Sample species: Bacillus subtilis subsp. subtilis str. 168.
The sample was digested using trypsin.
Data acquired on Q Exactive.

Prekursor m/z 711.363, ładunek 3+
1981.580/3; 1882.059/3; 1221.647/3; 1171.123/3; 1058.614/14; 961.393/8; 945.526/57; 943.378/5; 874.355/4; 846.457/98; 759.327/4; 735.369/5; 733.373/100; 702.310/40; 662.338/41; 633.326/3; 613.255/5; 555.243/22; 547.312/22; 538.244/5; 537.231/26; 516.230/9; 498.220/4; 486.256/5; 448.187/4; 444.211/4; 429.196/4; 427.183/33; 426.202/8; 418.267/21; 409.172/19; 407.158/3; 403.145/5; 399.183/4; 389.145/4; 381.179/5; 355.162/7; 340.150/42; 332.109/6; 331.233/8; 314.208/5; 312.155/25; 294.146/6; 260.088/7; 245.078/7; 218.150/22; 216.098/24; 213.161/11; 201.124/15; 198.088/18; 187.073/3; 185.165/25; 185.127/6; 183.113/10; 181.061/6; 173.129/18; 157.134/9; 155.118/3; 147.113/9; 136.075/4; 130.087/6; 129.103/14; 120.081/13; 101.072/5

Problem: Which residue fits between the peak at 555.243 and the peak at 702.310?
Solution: The gap equals 147.067 and corresponds to phenylalanine (F), which has a residue mass of 147.068.

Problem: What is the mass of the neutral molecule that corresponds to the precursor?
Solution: The calculation (m/z − 1.00728) × 3 returns 2131.067 Da.

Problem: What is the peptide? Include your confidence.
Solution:
  (pyro)-QDLSQFGDSLLVIADESLAK: near certain

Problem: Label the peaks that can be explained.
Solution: y7 = 733.373, y8 = 846.457, y9 = 945.526, b3 = 340.150, y6 = 662.338, b6 = 702.310, b4 = 427.183, b5-18 = 537.231, a3 = 312.155, int. LV-28 = 185.165, int. SQ = 216.098, y2 = 218.150, b5 = 555.243, y5 = 547.312, y4 = 418.267, b4-18 = 409.172, int. SQ-18 = 198.088, y2-17 = 201.124, y10 = 1058.614, y1-18 = 129.103, F immonium = 120.081, int. LV = 213.161, int. IA-28 = 157.134, y1 = 147.113, b9 = 961.393, y3 = 331.233, int. GDS = 260.088, int. DE = 245.078, y1-17 = 130.087, int. IA = 185.127, int. DES = 332.109, y3-17 = 314.208, int. ADES = 403.145, b9-18 = 943.378, Q immonium = 101.072, int. IADE = 429.196, int. DLSQ = 444.211, b7 = 759.327, b8 = 874.355, int. FGDS = 407.158, int. AD = 187.073

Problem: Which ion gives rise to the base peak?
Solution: The peak at m/z 733.373 comes from y7, that is, the last 7 residues (ADESLAK), charge 1+.

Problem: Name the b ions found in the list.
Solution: b3, b4, b5, b6, b7, b8 and b9.

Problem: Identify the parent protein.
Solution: Protein YloV (yloV, O34751), residues 264 to 283.